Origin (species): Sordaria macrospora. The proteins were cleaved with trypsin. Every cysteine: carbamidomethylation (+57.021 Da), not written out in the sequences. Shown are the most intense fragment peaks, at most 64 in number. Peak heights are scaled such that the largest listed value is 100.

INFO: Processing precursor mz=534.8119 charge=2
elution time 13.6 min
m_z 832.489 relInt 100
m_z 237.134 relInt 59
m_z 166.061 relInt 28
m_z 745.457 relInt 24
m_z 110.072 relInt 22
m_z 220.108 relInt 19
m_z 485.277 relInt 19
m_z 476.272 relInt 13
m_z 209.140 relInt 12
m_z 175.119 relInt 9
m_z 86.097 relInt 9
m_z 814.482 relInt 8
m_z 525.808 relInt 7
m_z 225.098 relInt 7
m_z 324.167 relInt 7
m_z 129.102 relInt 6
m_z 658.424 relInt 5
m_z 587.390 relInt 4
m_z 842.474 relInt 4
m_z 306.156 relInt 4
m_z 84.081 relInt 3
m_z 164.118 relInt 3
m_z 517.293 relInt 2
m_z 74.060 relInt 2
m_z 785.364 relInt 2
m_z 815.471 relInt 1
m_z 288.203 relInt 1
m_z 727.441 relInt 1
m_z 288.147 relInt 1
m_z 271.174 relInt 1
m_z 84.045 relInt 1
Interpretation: VHSSASVILR, probability 0.99
Modifications: none; Mass error: +0.5 ppm; Matched intensity: 81%; Bonds covered: 7 of 9; Species: Sordaria macrospora
Peak annotations: 175.119 y1, 288.203 y2, 587.390 y5, 658.424 y6, 745.457 y7, 832.489 y8, 485.277 y9^2, 237.134 b2, 324.167 b3, 271.174 y2-NH3, 727.441 y7-H2O, 814.482 y8-H2O, 476.272 y9-H2O^2, 306.156 b3-H2O, 209.140 a2, 525.808 parent-H2O^2, 225.098 int(HS), 86.097 L/I immonium, 110.072 H immonium